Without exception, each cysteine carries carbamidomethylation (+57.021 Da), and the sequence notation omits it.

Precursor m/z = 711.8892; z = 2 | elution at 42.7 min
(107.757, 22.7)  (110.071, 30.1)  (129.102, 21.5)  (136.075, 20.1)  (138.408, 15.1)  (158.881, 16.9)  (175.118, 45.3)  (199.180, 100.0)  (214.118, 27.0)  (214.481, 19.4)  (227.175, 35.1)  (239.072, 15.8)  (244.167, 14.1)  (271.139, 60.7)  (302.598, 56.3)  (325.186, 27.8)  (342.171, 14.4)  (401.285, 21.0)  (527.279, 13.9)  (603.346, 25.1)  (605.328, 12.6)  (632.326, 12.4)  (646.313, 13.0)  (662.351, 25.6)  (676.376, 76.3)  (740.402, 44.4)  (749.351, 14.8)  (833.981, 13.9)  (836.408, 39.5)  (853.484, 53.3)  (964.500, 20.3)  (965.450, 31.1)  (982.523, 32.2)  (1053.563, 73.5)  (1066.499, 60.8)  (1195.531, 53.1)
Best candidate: VNGVAELHSDLLR
Confidence: 0.99
Formula: C61H103N19O20
Theoretical neutral mass: 1421.7627 Da
Error: +0.8 ppm
Intensity explained: 38%
Source protein: Alpha-1,4 glucan phosphorylase (ASPBRDRAFT_671154, A0A1L9UPZ3)
Protein's organism: Aspergillus brasiliensis
What each peak is:
- 1053.563: y9
- 271.139: b3
- 853.484: y7
- 175.118: y1
- 740.402: y6
- 982.523: y8
- 110.071: immonium H
- 214.118: b2
- 662.351: y12^2
- 603.346: y5
- 401.285: y3
- 605.328: y11^2

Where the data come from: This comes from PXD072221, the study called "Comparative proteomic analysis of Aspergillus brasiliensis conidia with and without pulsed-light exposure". Sample origin: Aspergillus brasiliensis CBS 101740. Digestion was done with trypsin. For these measurements the instrument was Q Exactive HF.